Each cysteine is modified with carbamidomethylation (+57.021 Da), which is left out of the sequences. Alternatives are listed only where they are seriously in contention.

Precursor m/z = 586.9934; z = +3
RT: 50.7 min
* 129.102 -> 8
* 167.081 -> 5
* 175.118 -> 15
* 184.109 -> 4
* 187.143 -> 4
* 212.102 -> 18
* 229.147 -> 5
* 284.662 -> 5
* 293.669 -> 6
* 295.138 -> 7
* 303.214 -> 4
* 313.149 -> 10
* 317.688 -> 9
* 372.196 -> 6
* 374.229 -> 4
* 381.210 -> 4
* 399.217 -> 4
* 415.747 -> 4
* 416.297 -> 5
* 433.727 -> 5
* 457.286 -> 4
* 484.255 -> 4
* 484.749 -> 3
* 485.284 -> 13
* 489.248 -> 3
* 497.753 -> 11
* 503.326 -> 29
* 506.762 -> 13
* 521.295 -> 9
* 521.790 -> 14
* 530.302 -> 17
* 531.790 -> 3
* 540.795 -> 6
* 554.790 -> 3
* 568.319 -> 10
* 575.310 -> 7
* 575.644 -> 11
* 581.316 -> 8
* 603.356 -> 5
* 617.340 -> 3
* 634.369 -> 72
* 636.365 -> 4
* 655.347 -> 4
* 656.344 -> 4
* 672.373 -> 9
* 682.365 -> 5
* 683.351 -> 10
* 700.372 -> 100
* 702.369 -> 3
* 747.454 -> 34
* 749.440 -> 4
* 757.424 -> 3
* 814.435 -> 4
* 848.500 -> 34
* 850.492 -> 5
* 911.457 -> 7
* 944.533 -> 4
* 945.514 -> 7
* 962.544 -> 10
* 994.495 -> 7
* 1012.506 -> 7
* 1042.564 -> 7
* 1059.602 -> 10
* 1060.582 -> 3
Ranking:
1. RQSITNPNTIMSIKR (near certain, 99%)
Precursor error: +0.8 ppm
Matched intensity: 84%
Cleavages seen: 12 of 14
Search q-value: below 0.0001
Taxon: Bacillus atrophaeus
Order taken from the database: R1-S3
Peak labels:
175.118 y1
184.109 internal-NP-CO
212.102 internal-NP
284.662 b5-H2O++
293.669 b5++
295.138 internal-TNP-H2O
303.214 y2
313.149 internal-TNP
317.688 y5++
372.196 b3
374.229 y6++
399.217 b7++
415.747 y7-H2O++
416.297 y3
457.286 a4
485.284 b4
497.753 b9-H2O++
503.326 y4
506.762 b9++
521.295 y9-H2O++
521.790 y9-NH3++
530.302 y9++
554.790 b10-NH3++
568.319 b5-H2O
581.316 p-NH3+++
617.340 y5-NH3
634.369 y5
672.373 a6
682.365 b6-H2O
683.351 b6-NH3
700.372 b6
747.454 y6
848.500 y7
911.457 b8
944.533 y8-H2O
945.514 y8-NH3
962.544 y8
994.495 b9-H2O
1012.506 b9
1042.564 y9-NH3
1059.602 y9

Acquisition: The sample material stems from Bacillus atrophaeus ATCC 9372. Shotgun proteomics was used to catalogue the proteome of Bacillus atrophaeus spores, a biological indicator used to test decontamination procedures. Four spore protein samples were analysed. Proteolysis: trypsin. Source instrument: Q Exactive HF.